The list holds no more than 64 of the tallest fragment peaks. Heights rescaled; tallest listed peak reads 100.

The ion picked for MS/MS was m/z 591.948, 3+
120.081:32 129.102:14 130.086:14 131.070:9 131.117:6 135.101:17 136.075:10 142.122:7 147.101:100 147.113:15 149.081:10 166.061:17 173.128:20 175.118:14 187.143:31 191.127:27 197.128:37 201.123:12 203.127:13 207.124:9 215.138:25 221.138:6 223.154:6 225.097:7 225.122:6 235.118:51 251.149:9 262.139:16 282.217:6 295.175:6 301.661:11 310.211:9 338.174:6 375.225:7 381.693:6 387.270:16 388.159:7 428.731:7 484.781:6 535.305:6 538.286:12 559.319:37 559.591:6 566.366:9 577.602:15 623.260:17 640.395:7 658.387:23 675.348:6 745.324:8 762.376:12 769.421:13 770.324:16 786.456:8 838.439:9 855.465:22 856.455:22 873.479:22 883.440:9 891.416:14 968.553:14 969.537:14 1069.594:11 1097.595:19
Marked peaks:
- F immonium, 120.081
- y1-H2O, 129.102
- y1-NH3, 130.086
- Y immonium, 136.075
- y1, 147.113
- a2, 207.124
- b2, 235.118
- y2, 262.139
- y5++, 338.174
- y3, 375.225
- y6++, 381.693
- int(SHY), 388.159
- y4, 538.286
- y13+++, 559.591
- b5, 623.260
- y5, 675.348
- y6, 762.376
- b6, 770.324
- y7, 891.416
Potential peptides: {"PHLC[Carbamidomethyl]DFLESHYLDK": "99%"}
Elemental formula: C80H116N20O24S | Matched intensity: 28% | Cleavages seen: 11 of 13 | Measured neutral mass: 1772.822 Da | Peptide ends: one end was not made by the enzyme | Order not shown by the fragments: L3-D5

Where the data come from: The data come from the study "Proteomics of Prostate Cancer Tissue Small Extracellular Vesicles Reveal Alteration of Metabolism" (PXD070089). Material from Mus musculus was analysed. The proteins were cleaved with trypsin. How were the spectra acquired? On Q Exactive HF, using HCD.